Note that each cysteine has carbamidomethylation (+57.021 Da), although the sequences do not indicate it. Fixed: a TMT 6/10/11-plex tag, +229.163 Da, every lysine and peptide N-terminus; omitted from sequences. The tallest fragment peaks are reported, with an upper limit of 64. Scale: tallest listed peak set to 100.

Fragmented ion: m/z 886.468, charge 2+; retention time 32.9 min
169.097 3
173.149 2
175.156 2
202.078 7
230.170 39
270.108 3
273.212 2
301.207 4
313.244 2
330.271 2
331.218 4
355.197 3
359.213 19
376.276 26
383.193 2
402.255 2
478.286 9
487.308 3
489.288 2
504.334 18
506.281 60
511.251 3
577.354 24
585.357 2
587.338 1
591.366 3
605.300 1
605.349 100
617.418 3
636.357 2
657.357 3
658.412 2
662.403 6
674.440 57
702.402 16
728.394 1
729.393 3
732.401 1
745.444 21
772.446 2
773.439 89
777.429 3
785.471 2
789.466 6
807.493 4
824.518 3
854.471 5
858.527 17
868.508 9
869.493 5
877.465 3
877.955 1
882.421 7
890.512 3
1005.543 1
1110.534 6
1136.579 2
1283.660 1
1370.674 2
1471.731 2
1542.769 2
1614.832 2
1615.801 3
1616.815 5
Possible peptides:
1. ATSFMDIDASQK	0.99
Molecular formula: C71[13C]8H128N16[15N]2O25S
Monoisotopic mass: 1770.9228 Da
Explained intensity: 21%
Backbone bonds with an ion: 11 of 11
Source protein: Vgr family protein (EG352_20480, A0AAD0YX13)
Neutral mass: 1770.921 Da
Order not shown by the fragments: none
Fragment matches: 230.17 [whole tag], 273.21 [a1], 301.21 [b1], 376.28 [y1], 402.26 [b2], 487.31 [y2-NH3], 489.29 [b3], 504.33 [y2], 591.37 [y3], 636.36 [b4], 662.40 [y4], 777.43 [y5], 877.47 [precursor-H2O^2+], 877.96 [precursor-NH3^2+], 882.42 [b6], 890.51 [y6], 1005.54 [y7], 1110.53 [b8], 1136.58 [y8], 1283.66 [y9], 1370.67 [y10], 1471.73 [y11]

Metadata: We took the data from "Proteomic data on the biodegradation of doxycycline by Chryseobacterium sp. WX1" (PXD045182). Species of origin: Chryseobacterium sp. P567. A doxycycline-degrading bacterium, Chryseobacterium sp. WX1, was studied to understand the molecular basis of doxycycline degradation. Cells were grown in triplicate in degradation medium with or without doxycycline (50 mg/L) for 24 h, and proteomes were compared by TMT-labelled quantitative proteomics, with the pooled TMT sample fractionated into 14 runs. Experimental condition: strain: WX1; material: cells; time: 24 h; medium: doxycycline degradation medium. Digestion: trypsin. These are HCD spectra acquired on Orbitrap Exploris 480.